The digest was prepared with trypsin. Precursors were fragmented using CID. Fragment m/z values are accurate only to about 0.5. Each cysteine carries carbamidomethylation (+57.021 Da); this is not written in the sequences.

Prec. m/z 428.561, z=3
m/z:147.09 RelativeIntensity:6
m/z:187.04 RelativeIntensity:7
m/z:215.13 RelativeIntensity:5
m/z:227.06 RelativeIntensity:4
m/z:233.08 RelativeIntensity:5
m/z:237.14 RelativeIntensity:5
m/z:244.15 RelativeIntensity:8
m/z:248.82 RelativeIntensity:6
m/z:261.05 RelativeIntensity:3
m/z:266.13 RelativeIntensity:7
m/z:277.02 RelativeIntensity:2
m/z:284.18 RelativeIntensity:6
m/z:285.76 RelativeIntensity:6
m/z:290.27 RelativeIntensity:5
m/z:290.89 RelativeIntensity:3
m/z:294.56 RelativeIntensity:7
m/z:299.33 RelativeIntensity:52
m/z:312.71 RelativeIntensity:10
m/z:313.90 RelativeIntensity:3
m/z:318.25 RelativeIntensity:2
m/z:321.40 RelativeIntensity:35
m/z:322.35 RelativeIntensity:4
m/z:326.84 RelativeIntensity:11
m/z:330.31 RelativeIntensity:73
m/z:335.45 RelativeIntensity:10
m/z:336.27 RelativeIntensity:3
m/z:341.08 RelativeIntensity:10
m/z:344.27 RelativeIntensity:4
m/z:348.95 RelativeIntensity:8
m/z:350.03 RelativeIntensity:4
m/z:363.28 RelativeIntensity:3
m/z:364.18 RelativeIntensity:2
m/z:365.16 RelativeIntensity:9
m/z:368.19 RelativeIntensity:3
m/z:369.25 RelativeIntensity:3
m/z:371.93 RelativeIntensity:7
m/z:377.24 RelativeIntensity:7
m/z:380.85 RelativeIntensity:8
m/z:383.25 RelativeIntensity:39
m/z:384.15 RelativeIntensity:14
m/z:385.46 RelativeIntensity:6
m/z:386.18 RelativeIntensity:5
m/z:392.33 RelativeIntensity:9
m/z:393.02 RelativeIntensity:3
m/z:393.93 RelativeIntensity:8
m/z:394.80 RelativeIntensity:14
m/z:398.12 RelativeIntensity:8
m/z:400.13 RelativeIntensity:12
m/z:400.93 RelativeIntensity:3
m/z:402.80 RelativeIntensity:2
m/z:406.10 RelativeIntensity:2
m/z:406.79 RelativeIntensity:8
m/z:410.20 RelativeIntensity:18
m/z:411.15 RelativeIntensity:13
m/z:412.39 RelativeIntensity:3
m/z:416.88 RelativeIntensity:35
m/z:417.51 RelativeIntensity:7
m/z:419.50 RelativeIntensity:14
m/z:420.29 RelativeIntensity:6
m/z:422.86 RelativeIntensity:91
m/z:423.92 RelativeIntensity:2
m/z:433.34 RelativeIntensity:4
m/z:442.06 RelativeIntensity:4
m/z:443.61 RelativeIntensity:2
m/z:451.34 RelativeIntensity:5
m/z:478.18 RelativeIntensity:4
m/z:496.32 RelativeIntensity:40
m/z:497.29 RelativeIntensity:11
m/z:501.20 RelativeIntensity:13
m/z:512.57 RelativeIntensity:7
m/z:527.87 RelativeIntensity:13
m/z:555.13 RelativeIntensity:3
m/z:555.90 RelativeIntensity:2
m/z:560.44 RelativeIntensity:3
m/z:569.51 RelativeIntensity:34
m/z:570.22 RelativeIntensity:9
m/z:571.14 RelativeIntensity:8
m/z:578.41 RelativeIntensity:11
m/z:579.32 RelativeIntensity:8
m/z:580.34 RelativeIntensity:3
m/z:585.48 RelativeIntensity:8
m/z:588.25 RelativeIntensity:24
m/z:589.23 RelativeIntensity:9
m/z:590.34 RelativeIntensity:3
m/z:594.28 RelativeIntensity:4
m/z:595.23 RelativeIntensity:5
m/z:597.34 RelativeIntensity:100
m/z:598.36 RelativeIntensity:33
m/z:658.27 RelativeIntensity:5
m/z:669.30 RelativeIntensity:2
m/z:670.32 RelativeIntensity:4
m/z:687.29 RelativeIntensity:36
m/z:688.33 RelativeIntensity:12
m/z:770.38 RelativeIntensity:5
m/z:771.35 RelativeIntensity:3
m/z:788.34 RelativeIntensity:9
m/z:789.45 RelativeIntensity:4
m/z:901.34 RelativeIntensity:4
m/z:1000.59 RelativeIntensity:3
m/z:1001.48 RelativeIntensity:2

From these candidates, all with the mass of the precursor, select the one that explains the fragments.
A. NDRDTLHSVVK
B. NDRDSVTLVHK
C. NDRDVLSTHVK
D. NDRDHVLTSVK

Answer: B
Counting the matched b and y ions gives 7 for A, 23 for B, 13 for C and 8 for D.

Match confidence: firm
Marked peaks: y1+ at 147.09; y2-H2O+ at 266.13; y2+ at 284.18; y5++ at 299.33; y3-H2O+ at 365.16; b3-H2O+ at 368.19; y3+ at 383.25; y3+ isotope at 384.15; b3+ at 386.18; y7++ at 392.33; b7++ at 394.80; p-H2O+++ at 422.86; y4+ at 496.32; y4+ isotope at 497.29; b4+ at 501.20; y9++ at 527.87; b10++ at 569.51; b5-H2O+ at 570.22; y10++ at 585.48; b5+ at 588.25; b5+ isotope at 589.23; y5+ at 597.34; y5+ isotope at 598.36; b6-H2O+ at 669.30; b6+ at 687.29; b6+ isotope at 688.33; b7-H2O+ at 770.38; b7+ at 788.34; b7+ isotope at 789.45; b8+ at 901.34; b9+ at 1000.59; b9+ isotope at 1001.48